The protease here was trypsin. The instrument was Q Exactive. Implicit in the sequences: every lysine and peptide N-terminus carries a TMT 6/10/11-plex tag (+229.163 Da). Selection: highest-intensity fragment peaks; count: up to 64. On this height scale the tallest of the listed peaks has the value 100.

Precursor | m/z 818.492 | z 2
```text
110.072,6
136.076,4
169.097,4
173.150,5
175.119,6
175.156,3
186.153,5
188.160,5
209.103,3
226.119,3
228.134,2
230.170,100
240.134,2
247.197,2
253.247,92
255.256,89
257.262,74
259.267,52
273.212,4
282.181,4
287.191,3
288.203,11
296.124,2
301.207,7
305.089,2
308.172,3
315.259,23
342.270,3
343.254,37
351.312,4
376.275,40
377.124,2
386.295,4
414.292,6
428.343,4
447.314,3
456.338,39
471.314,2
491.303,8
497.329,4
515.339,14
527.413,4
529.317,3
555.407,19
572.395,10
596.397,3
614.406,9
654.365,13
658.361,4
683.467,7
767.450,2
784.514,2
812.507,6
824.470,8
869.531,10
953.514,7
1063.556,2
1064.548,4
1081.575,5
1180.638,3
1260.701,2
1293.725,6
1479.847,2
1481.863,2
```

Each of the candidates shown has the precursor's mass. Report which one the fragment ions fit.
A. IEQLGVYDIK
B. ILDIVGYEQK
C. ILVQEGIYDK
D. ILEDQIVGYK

Candidate C.

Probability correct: 99%
Marked peaks: 136.08 (immonium Y), 230.17 (whole tag), 315.26 (a1), 343.25 (b1), 376.28 (y1), 428.34 (a2), 456.34 (b2), 491.30 (y2), 527.41 (a3), 555.41 (b3), 654.37 (y3), 683.47 (b4), 767.45 (y4), 784.51 (a5), 812.51 (b5), 824.47 (y5), 869.53 (b6), 953.51 (y6), 1063.56 (y7-18), 1064.55 (y7-17), 1081.58 (y7), 1180.64 (y8), 1260.70 (b9), 1293.73 (y9)